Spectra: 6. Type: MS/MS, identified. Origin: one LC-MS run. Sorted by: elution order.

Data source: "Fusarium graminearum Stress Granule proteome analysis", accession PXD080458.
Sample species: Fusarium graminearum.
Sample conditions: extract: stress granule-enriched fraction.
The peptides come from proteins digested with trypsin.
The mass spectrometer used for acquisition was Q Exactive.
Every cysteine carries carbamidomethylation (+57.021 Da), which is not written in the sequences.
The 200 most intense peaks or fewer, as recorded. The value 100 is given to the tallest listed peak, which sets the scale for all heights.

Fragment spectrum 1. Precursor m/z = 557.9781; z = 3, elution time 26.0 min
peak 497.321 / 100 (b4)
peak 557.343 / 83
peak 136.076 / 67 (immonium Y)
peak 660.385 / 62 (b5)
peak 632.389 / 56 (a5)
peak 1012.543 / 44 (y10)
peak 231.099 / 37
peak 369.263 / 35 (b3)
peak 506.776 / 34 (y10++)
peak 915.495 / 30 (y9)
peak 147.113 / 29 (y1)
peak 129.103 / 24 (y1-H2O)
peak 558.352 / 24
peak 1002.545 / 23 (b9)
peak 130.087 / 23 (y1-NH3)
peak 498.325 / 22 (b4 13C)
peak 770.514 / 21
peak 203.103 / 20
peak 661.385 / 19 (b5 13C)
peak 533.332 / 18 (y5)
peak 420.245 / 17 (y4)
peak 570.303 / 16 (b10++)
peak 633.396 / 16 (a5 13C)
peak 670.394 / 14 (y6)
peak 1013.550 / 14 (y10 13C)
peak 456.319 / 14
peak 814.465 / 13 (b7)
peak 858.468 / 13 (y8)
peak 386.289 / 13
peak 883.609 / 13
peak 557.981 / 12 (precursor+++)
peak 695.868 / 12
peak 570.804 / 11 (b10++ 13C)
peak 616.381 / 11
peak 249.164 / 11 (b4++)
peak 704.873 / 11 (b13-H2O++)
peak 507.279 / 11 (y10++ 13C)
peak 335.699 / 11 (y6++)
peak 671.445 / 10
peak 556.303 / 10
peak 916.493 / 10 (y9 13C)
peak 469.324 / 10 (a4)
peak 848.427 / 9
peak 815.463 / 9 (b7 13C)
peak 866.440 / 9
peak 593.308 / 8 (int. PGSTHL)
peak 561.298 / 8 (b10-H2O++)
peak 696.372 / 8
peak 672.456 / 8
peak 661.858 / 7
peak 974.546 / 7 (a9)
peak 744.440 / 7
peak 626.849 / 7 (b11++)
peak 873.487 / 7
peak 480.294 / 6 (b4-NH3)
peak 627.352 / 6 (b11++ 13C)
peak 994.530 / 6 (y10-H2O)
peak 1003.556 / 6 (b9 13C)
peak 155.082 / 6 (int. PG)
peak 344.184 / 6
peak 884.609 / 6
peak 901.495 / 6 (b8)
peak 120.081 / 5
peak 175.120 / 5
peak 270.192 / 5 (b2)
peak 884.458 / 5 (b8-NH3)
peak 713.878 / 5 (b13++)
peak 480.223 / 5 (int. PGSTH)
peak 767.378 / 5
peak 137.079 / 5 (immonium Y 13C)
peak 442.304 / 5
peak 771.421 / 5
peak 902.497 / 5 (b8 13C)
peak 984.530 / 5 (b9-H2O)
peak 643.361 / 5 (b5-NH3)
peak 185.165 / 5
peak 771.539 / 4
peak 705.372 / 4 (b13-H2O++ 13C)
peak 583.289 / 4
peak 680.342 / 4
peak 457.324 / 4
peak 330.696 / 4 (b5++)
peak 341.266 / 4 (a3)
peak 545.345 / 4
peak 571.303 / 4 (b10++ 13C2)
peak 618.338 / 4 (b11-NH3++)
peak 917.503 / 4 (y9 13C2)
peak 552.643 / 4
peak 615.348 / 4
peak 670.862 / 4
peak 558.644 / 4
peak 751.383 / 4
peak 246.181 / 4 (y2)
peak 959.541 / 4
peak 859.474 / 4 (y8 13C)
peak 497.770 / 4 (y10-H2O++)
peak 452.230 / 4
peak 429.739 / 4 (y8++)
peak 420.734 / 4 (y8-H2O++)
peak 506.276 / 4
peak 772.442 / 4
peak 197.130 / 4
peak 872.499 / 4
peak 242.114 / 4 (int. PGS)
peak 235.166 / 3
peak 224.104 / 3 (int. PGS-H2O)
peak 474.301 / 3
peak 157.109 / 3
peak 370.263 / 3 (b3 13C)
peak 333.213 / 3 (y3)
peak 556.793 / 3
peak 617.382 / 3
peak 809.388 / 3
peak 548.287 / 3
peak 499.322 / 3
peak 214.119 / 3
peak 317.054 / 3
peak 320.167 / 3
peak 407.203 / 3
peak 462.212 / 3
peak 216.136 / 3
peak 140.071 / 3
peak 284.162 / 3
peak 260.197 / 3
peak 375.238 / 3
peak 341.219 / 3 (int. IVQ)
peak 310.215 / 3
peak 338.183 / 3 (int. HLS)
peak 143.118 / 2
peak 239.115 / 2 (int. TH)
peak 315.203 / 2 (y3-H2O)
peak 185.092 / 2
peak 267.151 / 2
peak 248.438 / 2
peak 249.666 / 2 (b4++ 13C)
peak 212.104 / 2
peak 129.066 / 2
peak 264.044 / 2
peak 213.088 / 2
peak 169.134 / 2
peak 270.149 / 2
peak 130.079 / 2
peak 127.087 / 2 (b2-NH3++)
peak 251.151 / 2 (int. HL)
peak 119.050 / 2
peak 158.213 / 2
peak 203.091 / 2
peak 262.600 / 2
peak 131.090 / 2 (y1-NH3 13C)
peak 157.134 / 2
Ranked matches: {"RIVQYPGSTHLSSVK": 0.99}
Mods: none | Chemical formula: C74H122N22O22 | Calculated mass: 1670.9104 Da | Protein's organism: Gibberella zeae | Residues the ladder does not order: R1-I2
Probably co-isolated: GDAGAQAAVSLR/2 at m/z 558.29, with y1 (175.120) | y3 (375.238) | y5 (545.345) | y6 (616.381) | y7 (744.440) | y9 (872.499)

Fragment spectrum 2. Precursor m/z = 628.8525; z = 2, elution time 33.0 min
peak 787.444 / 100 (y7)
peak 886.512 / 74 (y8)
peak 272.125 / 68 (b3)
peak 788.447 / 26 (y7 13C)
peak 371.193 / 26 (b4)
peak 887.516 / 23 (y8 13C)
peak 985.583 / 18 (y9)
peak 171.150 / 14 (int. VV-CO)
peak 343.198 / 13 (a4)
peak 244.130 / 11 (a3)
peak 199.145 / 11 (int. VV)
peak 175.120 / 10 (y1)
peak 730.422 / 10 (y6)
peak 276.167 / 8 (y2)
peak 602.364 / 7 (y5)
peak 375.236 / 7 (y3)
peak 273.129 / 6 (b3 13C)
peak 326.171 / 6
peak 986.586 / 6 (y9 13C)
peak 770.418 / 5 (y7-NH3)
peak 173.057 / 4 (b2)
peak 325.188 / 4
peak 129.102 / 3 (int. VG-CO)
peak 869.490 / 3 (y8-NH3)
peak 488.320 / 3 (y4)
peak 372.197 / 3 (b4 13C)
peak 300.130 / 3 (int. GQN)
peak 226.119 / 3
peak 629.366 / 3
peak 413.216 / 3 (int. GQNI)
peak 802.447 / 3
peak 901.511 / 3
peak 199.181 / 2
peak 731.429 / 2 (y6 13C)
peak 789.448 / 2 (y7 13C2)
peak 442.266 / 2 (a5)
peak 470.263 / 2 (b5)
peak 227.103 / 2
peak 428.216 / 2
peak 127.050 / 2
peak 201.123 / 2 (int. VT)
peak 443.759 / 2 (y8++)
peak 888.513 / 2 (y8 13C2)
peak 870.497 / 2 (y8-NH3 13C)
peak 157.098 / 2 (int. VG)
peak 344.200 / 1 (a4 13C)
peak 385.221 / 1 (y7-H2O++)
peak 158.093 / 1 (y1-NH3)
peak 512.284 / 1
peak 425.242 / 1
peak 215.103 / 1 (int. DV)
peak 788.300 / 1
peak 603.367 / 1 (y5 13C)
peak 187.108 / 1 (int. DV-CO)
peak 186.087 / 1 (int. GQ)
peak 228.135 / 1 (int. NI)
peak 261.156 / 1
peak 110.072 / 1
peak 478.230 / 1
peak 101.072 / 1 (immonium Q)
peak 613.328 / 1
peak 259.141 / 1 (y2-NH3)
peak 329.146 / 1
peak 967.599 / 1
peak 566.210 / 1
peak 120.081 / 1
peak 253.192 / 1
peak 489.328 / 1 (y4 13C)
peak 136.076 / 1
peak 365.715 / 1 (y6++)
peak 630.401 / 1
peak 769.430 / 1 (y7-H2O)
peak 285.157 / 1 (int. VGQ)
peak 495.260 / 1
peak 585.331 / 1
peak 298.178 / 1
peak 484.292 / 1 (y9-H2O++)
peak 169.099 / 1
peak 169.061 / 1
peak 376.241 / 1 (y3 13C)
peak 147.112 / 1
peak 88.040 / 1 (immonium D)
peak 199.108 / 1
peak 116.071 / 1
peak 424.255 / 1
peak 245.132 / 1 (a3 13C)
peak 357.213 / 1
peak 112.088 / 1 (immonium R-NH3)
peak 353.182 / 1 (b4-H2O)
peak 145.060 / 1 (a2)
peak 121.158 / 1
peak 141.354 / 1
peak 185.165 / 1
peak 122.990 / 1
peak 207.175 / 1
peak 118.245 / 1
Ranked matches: {"GDVVVGQNIVTR": 0.99}
Mods: none | Chemical formula: C53H93N17O18 | Calculated mass: 1255.6884 Da | Protein's organism: Gibberella zeae | Residues the ladder does not order: G1-D2

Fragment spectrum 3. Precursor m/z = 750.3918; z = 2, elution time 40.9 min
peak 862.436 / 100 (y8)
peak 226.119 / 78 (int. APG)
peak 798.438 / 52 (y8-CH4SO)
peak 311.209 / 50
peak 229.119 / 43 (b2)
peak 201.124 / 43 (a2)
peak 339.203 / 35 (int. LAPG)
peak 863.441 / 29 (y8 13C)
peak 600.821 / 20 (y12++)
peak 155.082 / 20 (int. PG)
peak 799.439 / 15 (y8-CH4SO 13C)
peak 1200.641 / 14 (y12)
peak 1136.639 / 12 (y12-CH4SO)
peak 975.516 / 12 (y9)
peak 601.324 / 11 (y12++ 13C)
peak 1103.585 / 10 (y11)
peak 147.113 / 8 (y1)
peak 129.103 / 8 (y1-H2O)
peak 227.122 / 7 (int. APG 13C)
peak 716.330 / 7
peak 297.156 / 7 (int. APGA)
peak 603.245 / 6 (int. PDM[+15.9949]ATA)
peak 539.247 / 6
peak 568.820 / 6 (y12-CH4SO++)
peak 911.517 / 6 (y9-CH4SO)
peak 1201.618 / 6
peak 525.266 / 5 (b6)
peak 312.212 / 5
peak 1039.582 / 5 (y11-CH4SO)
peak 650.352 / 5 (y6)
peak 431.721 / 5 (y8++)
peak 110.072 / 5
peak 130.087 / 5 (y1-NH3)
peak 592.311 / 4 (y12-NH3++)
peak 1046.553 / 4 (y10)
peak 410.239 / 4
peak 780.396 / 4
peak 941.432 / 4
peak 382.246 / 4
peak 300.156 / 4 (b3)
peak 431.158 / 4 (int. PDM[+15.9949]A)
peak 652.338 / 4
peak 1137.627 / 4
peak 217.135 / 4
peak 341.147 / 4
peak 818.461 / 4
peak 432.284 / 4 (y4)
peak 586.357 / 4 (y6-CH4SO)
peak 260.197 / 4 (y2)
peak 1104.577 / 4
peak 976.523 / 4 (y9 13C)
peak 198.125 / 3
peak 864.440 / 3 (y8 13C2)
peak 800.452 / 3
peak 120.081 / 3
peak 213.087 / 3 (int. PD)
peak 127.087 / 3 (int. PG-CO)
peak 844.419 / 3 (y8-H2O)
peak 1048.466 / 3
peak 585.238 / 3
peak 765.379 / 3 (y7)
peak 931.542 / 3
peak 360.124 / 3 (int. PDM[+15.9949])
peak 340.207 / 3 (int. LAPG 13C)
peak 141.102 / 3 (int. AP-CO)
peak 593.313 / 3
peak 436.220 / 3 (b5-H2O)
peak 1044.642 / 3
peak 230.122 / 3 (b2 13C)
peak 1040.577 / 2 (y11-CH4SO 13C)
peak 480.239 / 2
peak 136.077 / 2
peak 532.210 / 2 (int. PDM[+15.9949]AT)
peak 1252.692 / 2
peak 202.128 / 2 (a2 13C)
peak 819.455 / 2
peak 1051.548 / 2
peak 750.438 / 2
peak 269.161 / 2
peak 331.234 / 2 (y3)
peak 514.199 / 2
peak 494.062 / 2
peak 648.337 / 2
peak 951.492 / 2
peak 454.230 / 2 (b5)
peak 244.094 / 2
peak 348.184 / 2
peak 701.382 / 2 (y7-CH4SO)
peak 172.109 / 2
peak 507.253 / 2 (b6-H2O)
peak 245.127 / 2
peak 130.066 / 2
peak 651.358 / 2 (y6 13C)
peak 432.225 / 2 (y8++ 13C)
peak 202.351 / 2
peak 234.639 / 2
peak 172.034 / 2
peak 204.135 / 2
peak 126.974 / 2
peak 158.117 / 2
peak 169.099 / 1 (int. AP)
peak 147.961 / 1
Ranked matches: {"DLAPGAIPDM[+15.9949]ATALK": 0.99}
Mods: oxidation on M10 | Chemical formula: C65H110N16O22S | Calculated mass: 1498.7701 Da | Protein's organism: Gibberella zeae | Residues the ladder does not order: D1-L2, M10-A11

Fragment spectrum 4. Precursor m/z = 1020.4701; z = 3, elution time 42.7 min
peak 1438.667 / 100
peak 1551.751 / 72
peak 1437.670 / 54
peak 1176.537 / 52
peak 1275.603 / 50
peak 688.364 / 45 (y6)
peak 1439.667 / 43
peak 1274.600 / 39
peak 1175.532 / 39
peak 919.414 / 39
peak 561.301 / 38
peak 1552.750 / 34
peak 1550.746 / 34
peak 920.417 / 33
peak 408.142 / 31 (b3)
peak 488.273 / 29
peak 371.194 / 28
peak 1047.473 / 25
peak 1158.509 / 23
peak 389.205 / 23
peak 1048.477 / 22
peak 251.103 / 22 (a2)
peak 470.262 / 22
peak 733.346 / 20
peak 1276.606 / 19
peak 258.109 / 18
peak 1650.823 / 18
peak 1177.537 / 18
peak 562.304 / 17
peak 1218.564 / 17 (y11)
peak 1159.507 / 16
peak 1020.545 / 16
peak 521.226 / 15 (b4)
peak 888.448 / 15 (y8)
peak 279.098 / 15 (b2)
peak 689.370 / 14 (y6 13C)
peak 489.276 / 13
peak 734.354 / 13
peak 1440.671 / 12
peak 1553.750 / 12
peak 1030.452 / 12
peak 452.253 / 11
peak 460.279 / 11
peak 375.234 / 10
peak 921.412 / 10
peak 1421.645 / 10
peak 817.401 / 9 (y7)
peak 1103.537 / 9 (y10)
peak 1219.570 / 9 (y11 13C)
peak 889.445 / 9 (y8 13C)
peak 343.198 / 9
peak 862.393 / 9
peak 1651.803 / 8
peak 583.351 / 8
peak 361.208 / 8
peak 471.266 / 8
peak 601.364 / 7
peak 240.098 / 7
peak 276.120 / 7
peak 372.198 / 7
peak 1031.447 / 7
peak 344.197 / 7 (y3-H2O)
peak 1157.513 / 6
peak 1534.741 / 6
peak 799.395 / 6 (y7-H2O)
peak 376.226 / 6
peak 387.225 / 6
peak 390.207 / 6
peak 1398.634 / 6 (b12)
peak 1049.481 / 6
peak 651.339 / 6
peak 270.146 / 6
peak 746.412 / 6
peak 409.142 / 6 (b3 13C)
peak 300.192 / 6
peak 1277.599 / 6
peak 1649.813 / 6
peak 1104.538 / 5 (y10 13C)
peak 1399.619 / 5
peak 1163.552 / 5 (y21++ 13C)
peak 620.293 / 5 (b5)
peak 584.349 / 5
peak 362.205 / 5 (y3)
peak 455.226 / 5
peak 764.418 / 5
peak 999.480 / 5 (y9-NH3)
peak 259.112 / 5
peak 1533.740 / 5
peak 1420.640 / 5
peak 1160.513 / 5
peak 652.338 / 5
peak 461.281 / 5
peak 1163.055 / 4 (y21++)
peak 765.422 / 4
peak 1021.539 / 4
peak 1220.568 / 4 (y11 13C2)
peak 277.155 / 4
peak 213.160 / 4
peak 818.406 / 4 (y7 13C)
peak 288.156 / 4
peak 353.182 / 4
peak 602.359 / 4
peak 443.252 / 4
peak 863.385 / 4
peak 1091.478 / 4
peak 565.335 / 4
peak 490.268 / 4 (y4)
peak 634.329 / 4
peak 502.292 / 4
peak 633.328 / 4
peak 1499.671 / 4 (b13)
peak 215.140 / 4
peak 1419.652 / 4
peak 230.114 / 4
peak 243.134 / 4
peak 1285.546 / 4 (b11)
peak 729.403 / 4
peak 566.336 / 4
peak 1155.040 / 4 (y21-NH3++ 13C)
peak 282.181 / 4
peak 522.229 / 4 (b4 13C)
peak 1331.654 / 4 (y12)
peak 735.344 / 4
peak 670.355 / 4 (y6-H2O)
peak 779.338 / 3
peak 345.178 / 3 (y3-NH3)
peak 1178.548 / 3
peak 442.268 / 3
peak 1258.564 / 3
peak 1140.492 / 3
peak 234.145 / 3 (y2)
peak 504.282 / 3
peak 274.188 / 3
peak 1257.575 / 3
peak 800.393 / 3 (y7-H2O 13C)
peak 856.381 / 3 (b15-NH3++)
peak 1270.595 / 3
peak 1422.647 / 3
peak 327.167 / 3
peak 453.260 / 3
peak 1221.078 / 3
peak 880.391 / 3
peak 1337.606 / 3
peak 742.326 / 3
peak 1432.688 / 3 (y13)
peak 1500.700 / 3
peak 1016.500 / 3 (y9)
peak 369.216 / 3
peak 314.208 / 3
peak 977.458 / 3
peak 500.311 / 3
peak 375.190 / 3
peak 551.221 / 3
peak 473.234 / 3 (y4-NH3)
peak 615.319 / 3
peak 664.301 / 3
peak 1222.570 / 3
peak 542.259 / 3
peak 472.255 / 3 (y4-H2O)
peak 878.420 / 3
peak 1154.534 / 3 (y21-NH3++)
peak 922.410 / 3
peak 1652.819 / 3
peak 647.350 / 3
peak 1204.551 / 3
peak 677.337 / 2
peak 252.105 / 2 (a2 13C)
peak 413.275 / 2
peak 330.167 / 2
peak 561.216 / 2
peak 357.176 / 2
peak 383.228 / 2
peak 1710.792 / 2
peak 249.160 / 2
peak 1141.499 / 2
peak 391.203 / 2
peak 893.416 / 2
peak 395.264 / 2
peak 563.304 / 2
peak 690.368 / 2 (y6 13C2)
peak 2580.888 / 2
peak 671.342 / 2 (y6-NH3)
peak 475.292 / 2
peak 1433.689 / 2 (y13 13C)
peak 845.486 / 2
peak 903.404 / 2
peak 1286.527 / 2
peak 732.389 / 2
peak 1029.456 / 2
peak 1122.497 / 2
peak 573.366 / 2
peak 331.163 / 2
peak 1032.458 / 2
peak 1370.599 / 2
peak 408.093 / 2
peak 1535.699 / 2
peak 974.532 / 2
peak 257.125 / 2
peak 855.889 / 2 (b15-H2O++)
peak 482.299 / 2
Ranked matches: {"DYELVDPDSHNITQTIDSQAEPTQQSK": 0.99}
Mods: none | Chemical formula: C128H199N35O52 | Calculated mass: 3058.4003 Da | Protein's organism: Gibberella zeae | Residues the ladder does not order: D1-Y2, P7-N11, P22-T23, S26-K27
Probably co-isolated: TSSLVIYVQQGEGDGETVR/2 at m/z 1019.51, with y2 (274.188) | b3 (276.120) | y3 (375.234) | b4 (389.205) | b5 (488.273) | y4 (504.282) | y5 (561.301) | y7 (733.346) | b7 (764.418) | y8 (862.393) | y9 (919.414) | y10 (1047.473) | y11 (1175.532) | y12 (1274.600) | y13 (1437.670) | b15 (1534.741) | y14 (1550.746) | y15 (1649.813)

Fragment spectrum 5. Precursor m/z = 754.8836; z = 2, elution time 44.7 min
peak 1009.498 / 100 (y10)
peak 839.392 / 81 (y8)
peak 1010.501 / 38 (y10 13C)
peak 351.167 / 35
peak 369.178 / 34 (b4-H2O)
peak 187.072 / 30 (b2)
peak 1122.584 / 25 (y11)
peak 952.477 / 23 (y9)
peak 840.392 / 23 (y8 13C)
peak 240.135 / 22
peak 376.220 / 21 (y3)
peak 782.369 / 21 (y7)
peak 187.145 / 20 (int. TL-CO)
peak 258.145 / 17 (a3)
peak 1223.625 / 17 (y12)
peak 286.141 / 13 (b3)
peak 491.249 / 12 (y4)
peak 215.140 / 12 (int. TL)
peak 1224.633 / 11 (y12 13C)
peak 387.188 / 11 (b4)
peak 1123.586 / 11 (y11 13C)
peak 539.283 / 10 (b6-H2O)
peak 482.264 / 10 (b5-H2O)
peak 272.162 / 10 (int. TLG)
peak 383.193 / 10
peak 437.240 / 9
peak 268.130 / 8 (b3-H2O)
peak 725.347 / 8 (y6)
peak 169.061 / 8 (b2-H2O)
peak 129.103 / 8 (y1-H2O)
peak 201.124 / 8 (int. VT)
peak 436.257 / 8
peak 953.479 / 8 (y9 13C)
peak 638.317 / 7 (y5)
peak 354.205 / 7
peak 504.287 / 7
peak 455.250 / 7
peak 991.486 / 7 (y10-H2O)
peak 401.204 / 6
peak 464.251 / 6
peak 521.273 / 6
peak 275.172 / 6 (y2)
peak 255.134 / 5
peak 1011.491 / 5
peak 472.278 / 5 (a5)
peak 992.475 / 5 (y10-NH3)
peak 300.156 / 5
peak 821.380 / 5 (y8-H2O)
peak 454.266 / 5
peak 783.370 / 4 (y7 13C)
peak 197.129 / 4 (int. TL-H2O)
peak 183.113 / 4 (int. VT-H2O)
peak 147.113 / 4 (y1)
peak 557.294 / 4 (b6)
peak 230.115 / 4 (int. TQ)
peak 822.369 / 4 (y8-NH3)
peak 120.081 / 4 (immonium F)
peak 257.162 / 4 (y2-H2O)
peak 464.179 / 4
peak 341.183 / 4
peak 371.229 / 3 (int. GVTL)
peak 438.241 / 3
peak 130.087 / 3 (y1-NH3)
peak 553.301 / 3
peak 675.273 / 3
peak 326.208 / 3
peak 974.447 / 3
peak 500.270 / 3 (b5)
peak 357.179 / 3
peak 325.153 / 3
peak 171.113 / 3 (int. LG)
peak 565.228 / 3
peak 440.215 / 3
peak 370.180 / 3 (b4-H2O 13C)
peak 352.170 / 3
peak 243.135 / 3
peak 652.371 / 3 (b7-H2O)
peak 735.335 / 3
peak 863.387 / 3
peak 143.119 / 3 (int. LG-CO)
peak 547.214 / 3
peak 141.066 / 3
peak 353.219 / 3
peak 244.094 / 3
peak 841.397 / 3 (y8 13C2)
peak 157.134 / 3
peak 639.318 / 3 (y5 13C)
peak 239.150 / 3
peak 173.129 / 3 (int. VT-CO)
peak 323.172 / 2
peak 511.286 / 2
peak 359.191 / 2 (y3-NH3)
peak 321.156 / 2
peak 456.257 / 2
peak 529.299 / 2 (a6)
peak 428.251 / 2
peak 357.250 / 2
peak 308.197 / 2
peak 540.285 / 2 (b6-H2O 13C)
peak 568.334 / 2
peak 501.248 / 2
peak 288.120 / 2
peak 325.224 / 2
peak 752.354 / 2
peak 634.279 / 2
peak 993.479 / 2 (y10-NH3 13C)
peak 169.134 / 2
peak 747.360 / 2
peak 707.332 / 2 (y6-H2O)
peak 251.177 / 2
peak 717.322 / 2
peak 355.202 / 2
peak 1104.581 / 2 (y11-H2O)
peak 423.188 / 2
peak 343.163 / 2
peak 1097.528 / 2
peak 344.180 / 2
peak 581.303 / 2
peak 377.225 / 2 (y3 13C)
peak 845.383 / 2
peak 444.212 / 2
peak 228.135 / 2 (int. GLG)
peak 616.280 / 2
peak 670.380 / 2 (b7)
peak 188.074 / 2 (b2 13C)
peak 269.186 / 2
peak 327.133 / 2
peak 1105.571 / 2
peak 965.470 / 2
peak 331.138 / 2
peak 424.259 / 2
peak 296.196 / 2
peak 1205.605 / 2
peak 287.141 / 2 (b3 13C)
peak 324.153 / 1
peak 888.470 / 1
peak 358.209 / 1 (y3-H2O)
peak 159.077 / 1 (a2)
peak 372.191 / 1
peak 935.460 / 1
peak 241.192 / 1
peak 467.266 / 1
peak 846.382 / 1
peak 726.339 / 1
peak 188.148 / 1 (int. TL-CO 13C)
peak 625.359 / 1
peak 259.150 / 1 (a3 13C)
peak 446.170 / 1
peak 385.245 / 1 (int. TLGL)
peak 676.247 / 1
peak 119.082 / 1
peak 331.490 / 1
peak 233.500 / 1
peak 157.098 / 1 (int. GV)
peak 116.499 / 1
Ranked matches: {"EGVTLGLGGSFDTQK": 0.99}
Mods: none | Chemical formula: C65H105N17O24 | Calculated mass: 1507.7518 Da | Residues the ladder does not order: E1-G2

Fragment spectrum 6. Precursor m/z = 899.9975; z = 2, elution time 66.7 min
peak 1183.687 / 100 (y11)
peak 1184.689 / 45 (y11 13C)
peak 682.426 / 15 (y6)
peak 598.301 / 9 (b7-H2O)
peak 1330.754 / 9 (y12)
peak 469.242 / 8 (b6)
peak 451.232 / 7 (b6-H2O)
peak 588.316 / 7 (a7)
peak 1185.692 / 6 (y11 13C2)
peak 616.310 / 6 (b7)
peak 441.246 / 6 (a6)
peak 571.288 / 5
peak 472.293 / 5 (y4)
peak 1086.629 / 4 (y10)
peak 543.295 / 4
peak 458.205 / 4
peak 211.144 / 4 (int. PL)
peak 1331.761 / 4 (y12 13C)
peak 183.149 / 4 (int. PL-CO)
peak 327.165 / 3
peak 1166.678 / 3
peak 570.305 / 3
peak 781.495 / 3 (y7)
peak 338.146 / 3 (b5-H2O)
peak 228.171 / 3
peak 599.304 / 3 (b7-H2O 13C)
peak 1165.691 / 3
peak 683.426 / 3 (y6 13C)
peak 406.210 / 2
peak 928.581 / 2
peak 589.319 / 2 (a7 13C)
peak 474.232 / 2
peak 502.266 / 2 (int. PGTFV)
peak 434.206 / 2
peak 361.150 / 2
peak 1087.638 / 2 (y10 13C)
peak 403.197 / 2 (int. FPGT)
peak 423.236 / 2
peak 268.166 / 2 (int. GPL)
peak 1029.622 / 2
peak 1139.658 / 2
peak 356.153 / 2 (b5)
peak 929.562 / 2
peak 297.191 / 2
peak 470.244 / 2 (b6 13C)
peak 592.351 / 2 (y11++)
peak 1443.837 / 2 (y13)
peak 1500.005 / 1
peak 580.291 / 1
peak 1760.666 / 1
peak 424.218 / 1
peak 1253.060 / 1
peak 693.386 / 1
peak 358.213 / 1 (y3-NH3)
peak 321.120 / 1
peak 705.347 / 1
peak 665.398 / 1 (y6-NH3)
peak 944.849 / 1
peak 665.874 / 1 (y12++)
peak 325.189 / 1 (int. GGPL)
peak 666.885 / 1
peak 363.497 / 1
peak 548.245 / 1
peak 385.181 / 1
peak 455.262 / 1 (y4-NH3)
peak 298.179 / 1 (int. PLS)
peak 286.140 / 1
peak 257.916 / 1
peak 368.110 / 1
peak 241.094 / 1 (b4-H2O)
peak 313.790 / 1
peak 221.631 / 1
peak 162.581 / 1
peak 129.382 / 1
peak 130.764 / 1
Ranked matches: {"SGGGPLFPGTFVPLPLSR": 0.90}
Mods: none | Chemical formula: C85H131N21O22 | Calculated mass: 1797.9778 Da | Protein's organism: Gibberella zeae | Residues the ladder does not order: S1-P5, G9-F11, P13-L14, P15-R18